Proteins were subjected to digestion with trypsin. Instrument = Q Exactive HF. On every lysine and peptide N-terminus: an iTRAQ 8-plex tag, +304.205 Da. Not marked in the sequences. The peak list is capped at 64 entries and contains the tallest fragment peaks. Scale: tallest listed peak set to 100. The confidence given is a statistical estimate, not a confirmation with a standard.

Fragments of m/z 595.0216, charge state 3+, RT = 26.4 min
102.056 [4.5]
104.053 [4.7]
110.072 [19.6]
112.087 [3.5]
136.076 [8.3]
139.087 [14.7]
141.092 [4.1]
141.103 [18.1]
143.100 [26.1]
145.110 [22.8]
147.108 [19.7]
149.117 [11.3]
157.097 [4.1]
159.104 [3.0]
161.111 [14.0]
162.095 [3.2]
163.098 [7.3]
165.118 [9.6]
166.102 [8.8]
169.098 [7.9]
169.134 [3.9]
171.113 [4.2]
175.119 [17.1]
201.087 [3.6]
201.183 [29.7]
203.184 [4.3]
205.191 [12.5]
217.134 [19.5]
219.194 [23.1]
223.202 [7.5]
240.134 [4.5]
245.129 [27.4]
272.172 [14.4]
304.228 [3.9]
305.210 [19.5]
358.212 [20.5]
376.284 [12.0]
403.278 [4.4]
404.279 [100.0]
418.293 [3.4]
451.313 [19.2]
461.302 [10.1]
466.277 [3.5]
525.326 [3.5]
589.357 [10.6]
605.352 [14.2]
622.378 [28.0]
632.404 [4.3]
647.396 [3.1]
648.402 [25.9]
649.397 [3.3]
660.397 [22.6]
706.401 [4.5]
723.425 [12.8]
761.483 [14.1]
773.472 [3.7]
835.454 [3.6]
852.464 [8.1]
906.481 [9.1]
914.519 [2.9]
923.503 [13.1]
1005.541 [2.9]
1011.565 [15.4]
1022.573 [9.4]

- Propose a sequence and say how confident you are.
  VPFLVAETPPRPR
Est. probability: 0.99

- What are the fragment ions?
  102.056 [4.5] imm. E
104.053 [4.7] unknown
110.072 [19.6] unknown
112.087 [3.5] imm. R-NH3
136.076 [8.3] unknown
139.087 [14.7] unknown
141.092 [4.1] unknown
141.103 [18.1] unknown
143.100 [26.1] unknown
145.110 [22.8] unknown
147.108 [19.7] unknown
149.117 [11.3] unknown
157.097 [4.1] unknown
159.104 [3.0] unknown
161.111 [14.0] unknown
162.095 [3.2] unknown
163.098 [7.3] unknown
165.118 [9.6] unknown
166.102 [8.8] unknown
169.098 [7.9] unknown
169.134 [3.9] unknown
171.113 [4.2] unknown
175.119 [17.1] y1+
201.087 [3.6] unknown
201.183 [29.7] unknown
203.184 [4.3] unknown
205.191 [12.5] unknown
217.134 [19.5] unknown
219.194 [23.1] unknown
223.202 [7.5] unknown
240.134 [4.5] unknown
245.129 [27.4] unknown
272.172 [14.4] y2+
304.228 [3.9] unknown
305.210 [19.5] cleaved tag
358.212 [20.5] internal PFL
376.284 [12.0] a1+
403.278 [4.4] unknown
404.279 [100.0] b1+
418.293 [3.4] unknown
451.313 [19.2] unknown
461.302 [10.1] unknown
466.277 [3.5] unknown
525.326 [3.5] y4+
589.357 [10.6] unknown
605.352 [14.2] y5-NH3+
622.378 [28.0] y5+
632.404 [4.3] unknown
647.396 [3.1] unknown
648.402 [25.9] b3+
649.397 [3.3] unknown
660.397 [22.6] unknown
706.401 [4.5] y6-NH3+
723.425 [12.8] y6+
761.483 [14.1] b4+
773.472 [3.7] unknown
835.454 [3.6] unknown
852.464 [8.1] y7+
906.481 [9.1] y8-NH3+
914.519 [2.9] unknown
923.503 [13.1] y8+
1005.541 [2.9] y9-NH3+
1011.565 [15.4] unknown
1022.573 [9.4] y9+

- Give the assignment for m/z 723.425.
  m/z 723.425 is labelled y6+, which refers to the last 6 residues (TPPRPR), charge 1+.

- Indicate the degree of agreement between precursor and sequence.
  From the calculated m/z, 595.0226, an error of -1.6 ppm follows.

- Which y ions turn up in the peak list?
  y1, y2, y4, y5, y6, y7, y8 and y9.